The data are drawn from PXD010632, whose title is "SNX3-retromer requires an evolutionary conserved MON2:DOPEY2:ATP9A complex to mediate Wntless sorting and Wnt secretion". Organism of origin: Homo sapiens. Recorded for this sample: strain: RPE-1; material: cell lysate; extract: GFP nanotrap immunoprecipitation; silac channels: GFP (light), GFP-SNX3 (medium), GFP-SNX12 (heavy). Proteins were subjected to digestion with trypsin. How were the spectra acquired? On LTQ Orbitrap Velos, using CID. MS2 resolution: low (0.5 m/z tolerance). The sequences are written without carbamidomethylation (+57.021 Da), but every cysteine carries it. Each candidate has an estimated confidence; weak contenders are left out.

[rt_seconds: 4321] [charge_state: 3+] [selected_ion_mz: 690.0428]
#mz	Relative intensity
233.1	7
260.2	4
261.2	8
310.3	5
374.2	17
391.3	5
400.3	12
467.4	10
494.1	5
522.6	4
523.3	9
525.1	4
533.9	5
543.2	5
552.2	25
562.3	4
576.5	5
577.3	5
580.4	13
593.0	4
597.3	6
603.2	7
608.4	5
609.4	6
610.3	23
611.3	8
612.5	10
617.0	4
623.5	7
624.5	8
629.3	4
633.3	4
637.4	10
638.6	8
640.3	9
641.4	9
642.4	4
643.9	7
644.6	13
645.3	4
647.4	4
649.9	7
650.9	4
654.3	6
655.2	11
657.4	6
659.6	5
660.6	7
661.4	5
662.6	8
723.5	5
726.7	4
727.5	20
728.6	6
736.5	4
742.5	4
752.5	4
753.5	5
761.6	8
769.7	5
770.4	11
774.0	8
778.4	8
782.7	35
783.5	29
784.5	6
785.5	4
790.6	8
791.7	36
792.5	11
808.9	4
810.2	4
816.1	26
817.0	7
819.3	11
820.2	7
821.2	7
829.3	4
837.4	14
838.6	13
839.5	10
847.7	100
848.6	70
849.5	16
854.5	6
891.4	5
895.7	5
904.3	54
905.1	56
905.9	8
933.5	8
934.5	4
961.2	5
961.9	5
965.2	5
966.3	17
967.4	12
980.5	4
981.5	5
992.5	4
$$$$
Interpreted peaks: 391.3: y3+ +PLR(+6.02), 523.3: y4+ +K(+4.03), 727.5: y13++, 791.7: y14++ +Q, 847.7: y15++ +I, 904.3: y16++ +L, 261.2: b2+ +M(+15.99)I, 374.2: b3+ +L, 782.7: y14-H2O++, 770.4: b7-NH3+, 233.1: a2+, 641.4: y11++ or y17+++
First choice: M(+15.99)ILIQDGSQNTNVDK(+4.03)PLR(+6.02) (0.99)
Modified residues: oxidation on M1, a SILAC label on K15 and a heavy SILAC label on R18 | Formula: C80[13C]6H144[2H]4N26O30S | Calculated mass: 2067.1028 Da | Precursor error: +1.8 ppm | Share of listed intensity explained: 29% | Observed mass: 2067.107 Da